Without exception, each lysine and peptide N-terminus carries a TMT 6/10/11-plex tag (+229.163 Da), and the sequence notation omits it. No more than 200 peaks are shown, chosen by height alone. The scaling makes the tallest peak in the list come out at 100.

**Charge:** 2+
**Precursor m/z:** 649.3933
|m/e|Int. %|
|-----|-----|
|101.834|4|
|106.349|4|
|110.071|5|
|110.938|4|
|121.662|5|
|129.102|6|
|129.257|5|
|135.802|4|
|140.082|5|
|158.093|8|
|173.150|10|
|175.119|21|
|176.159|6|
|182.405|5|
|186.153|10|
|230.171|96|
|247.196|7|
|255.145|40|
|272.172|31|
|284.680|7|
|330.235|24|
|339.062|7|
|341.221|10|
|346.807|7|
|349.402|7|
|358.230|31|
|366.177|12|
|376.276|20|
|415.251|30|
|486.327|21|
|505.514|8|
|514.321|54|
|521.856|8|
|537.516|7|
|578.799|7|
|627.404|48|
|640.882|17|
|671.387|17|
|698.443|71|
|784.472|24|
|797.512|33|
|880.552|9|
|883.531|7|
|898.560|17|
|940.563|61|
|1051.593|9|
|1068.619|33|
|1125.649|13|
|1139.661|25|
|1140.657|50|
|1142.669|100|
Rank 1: QGVIAVTQPR (99%)
Formula: C54[13C]4H101N16[15N]O16; Calculated monoisotopic mass: 1296.7717 Da; Bonds covered: 9 of 9; Precursor neutral mass: 1296.772 Da
Labelled peaks:
158.093	y1-NH3
175.119	y1
230.171	intact tag
255.145	y2-NH3
272.172	y2
330.235	a1
341.221	GVIA internal
358.230	b1
415.251	b2
486.327	a3
514.321	b3
627.404	b4
640.882	precursor-NH3^2
671.387	y6
698.443	b5
784.472	y7
797.512	b6
880.552	b7-H2O
883.531	y8
898.560	b7
940.563	y9

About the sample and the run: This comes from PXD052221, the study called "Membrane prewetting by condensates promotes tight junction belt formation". Derived from Canis lupus familiaris. Conditions of this sample: strain: MDCK-II. Digestion of the proteins employed trypsin. Acquisition was done on Orbitrap Fusion Lumos.